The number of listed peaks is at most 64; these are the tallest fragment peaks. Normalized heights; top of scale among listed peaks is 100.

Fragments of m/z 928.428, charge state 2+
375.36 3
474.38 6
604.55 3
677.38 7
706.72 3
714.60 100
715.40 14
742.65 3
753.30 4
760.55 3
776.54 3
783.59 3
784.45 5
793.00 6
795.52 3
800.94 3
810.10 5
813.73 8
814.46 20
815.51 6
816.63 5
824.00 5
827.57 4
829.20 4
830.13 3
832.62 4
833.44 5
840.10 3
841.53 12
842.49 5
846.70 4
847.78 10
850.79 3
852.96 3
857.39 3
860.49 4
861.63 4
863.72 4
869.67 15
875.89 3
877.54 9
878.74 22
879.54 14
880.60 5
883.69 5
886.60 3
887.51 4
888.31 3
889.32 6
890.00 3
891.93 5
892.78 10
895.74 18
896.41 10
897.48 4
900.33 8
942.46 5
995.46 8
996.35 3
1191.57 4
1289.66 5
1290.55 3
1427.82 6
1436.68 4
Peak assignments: y7 = 677.38, y13 2+ = 714.60, y8 = 776.54, y9-NH3 = 860.49, y9 = 877.54, y16 2+ = 892.78, y13 = 1427.82
First choice: ALDEPPY(ph)LTVGTDVSAK (confidence 70%)
Observed mass: 1854.841 Da

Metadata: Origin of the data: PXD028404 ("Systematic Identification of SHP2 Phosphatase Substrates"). The sample under study is from Homo sapiens. Experimental condition: strain: HEK293 SHP2 knockout; material: cells; genotype: wild-type SHP2; treatment: EGF; extract: global, PT66 phosphotyrosine antibody and PolyMAC enrichment. Digested with trypsin. For these measurements the instrument was LTQ Orbitrap Velos and fragmentation was done by CID. The fragment scans are low resolution (about ±0.5 m/z).